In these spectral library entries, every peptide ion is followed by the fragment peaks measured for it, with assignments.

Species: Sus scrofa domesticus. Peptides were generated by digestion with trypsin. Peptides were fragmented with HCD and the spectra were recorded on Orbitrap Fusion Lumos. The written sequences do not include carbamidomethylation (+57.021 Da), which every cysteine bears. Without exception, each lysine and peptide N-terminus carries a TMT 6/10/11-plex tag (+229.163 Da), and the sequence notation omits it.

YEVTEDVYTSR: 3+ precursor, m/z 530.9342
- 112.087[0.015] R-NH3 immonium
- 115.086[0.024]
- 116.070[0.026]
- 136.076[0.039] Y immonium
- 151.895[0.017]
- 151.898[0.017]
- 151.907[0.016]
- 156.113[0.085]
- 157.108[0.015] y1-H2O
- 158.092[0.168] y1-NH3
- 175.119[0.571] y1
- 175.156[0.014]
- 176.159[0.022]
- 181.060[0.016]
- 181.591[0.017]
- 185.055[0.012]
- 187.107[0.013]
- 188.159[0.021]
- 199.071[0.030]
- 203.102[0.014]
- 215.139[0.013]
- 216.098[0.152]
- 225.123[0.019]
- 226.082[0.092]
- 227.066[0.038]
- 228.170[0.030]
- 230.170[0.309] cleaved tag
- 230.177[0.025]
- 237.123[0.013]
- 244.092[0.391]
- 246.181[0.014]
- 253.166[0.025]
- 271.176[0.331]
- 288.203[1.000]
- 293.160[0.025]
- 294.145[0.017]
- 298.139[0.016]
- 304.161[0.023] y5-H2O++
- 312.155[0.024]
- 315.259[0.059]
- 323.124[0.015]
- 339.166[0.014]
- 340.150[0.027]
- 343.254[0.089]
- 357.177[0.149] y9+++
- 363.198[0.034] y3
- 365.239[0.019] a1
- 376.276[0.075]
- 382.208[0.045]
- 384.151[0.014]
- 393.234[0.040] b1
- 400.219[0.019]
- 410.203[0.043]
- 417.246[0.025]
- 427.229[0.014]
- 428.343[0.012]
- 438.198[0.016]
- 456.339[0.056]
- 457.342[0.059]
- 469.240[0.027]
- 479.225[0.021]
- 480.210[0.012]
- 489.267[0.018]
- 494.281[0.029] a2
- 496.251[0.061]
- 497.235[0.063]
- 505.318[0.045]
- 513.278[0.048]
- 514.262[0.471]
- 522.276[0.130] b2
- 526.262[0.075] y4
- 529.334[0.017]
- 547.293[0.049]
- 555.407[0.027]
- 556.410[0.035]
- 586.338[0.013]
- 593.349[0.019] a3
- 604.387[0.035]
- 605.391[0.054]
- 621.345[0.048] b3
- 625.330[0.031] y5
- 660.377[0.055]
- 685.452[0.020]
- 703.464[0.013]
- 704.382[0.022] b4-H2O
- 717.471[0.027]
- 718.474[0.077]
- 722.392[0.021] b4
- 740.356[0.026] y6
- 745.465[0.013]
- 773.461[0.024]
- 774.463[0.043]
- 831.558[0.028]
- 902.596[0.095]
- 903.473[0.014]
- 903.530[0.042]
- 903.595[0.132]
- 906.539[0.026]
- 906.603[0.053]
- 966.461[0.034] b6
Assignment confidence: 99%

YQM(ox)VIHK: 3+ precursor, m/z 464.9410
- 110.071[0.317] H immonium
- 120.081[0.050]
- 136.075[0.078] Y immonium
- 155.081[0.076]
- 156.076[0.043]
- 158.092[0.029]
- 166.061[0.023]
- 169.133[0.025]
- 173.149[0.039]
- 175.119[0.134]
- 175.156[0.033]
- 176.159[0.052]
- 181.596[0.022]
- 183.076[0.079]
- 186.153[0.028]
- 188.159[0.065]
- 197.128[0.087]
- 200.103[0.057]
- 218.149[0.033]
- 227.142[0.029]
- 229.166[0.048]
- 230.170[1.000] cleaved tag
- 230.177[0.071]
- 247.152[0.059]
- 247.196[0.027]
- 248.165[0.025]
- 248.180[0.129]
- 257.171[0.263] y2++
- 261.150[0.049]
- 265.129[0.068]
- 272.171[0.049]
- 273.212[0.059]
- 283.140[0.025]
- 291.184[0.032]
- 301.207[0.051]
- 301.243[0.023]
- 302.668[0.067]
- 311.134[0.175]
- 313.243[0.035]
- 313.713[0.023] y3++
- 315.259[0.043]
- 317.202[0.023]
- 324.678[0.035]
- 325.694[0.021]
- 329.238[0.031]
- 329.692[0.036]
- 330.270[0.022]
- 331.254[0.029]
- 334.667[0.041]
- 338.205[0.113]
- 343.254[0.040]
- 344.213[0.044]
- 345.197[0.053]
- 355.208[0.033]
- 358.228[0.039]
- 359.214[0.028]
- 359.249[0.031] y1-NH3
- 365.238[0.101] a1
- 367.229[0.029]
- 372.244[0.023]
- 375.273[0.059]
- 376.276[0.978] y1
- 386.260[0.058]
- 389.715[0.025]
- 393.233[0.203] b1
- 404.213[0.030]
- 408.273[0.028]
- 410.260[0.234]
- 412.272[0.030]
- 429.265[0.026]
- 433.297[0.023]
- 436.277[0.021]
- 442.277[0.022]
- 443.281[0.053]
- 458.281[0.102]
- 473.329[0.032]
- 481.272[0.022]
- 487.308[0.097]
- 489.359[0.027]
- 493.297[0.078] a2
- 495.324[0.031] y2-H2O
- 505.319[0.234]
- 513.335[0.499] y2
- 521.292[0.738] b2
- 574.339[0.043]
- 576.334[0.096]
- 604.329[0.359] b3-CH4SO
- 618.402[0.101]
- 626.418[0.091] y3
- 660.347[0.021]
- 661.351[0.026]
- 668.327[0.211] b3
- 675.403[0.081]
- 703.397[0.155] b4-CH4SO
- 739.400[0.031] a4
- 755.417[0.032]
- 767.396[0.051] b4
- 788.485[0.021]
- 789.389[0.021]
- 816.479[0.037] b5-CH4SO
Assignment confidence: 99%

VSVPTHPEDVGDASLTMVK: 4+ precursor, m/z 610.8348
- 110.071[0.218] H immonium
- 120.081[0.079]
- 132.081[0.042]
- 133.043[0.067]
- 136.076[0.074]
- 157.097[0.089] internal VG
- 158.092[0.044]
- 159.092[0.518]
- 169.133[0.048]
- 170.060[0.057]
- 173.128[0.052]
- 175.119[0.106]
- 181.061[0.058]
- 181.590[0.056]
- 188.160[0.042]
- 199.071[0.053]
- 199.107[0.068] internal PT
- 203.121[0.048]
- 205.100[0.084]
- 214.097[0.051]
- 227.102[0.082] internal PE
- 230.170[0.548] cleaved tag
- 233.652[0.066]
- 244.093[0.051] internal GDA
- 248.181[0.055]
- 262.085[0.049]
- 262.151[0.449]
- 266.150[0.058]
- 283.187[0.042]
- 283.688[0.044]
- 287.191[0.047]
- 290.080[0.157]
- 301.244[0.126] a1
- 329.239[0.289] b1
- 342.129[0.307] internal PED
- 343.254[0.049]
- 372.281[0.108]
- 376.276[1.000] y1
- 393.721[0.042]
- 400.276[0.174]
- 411.275[0.044]
- 411.755[0.081]
- 413.203[0.053]
- 416.270[0.165] b2
- 416.747[0.079] b6-H2O++
- 425.753[0.148] b6++
- 438.303[0.045]
- 441.198[0.076] internal PEDV
- 458.198[0.056]
- 466.298[0.473]
- 467.204[0.080]
- 471.261[0.045]
- 473.328[0.050]
- 475.344[0.917] y2
- 487.344[0.100] a3
- 489.360[0.050]
- 489.714[0.043]
- 497.329[0.062] b3-H2O
- 515.339[0.411] b3
- 524.804[0.060]
- 535.247[0.067]
- 535.344[0.043]
- 538.800[0.155] b8++
- 563.339[0.126]
- 565.366[0.253]
- 580.366[0.050]
- 596.314[0.604] b9++
- 606.384[0.411] y3
- 613.246[0.157] internal PEDVGD
- 631.850[0.095]
- 645.848[0.202] b10++
- 664.290[0.045]
- 674.359[0.152] b11++
- 678.366[0.430]
- 678.450[0.133]
- 679.453[0.205]
- 685.444[0.048] a5
- 695.428[0.114] b5-H2O
- 707.432[0.278] y4
- 713.439[0.377] b5
- 717.376[0.056]
- 722.867[0.063] b12-H2O++
- 731.872[0.613] b12++
- 735.387[0.855]
- 753.306[0.052]
- 767.390[0.199] b13++
- 778.332[0.086]
- 779.334[0.139]
- 786.424[0.045]
- 801.901[0.231] b14-H2O++
- 810.383[0.046]
- 810.906[0.110] b14++
- 822.502[0.202] a6
- 832.439[0.062]
- 832.488[0.050] b6-H2O
- 850.497[0.467] b6
- 903.512[0.109]
- 931.509[0.051]
- 965.415[0.081]
- 966.415[0.089]
Assignment confidence: 99%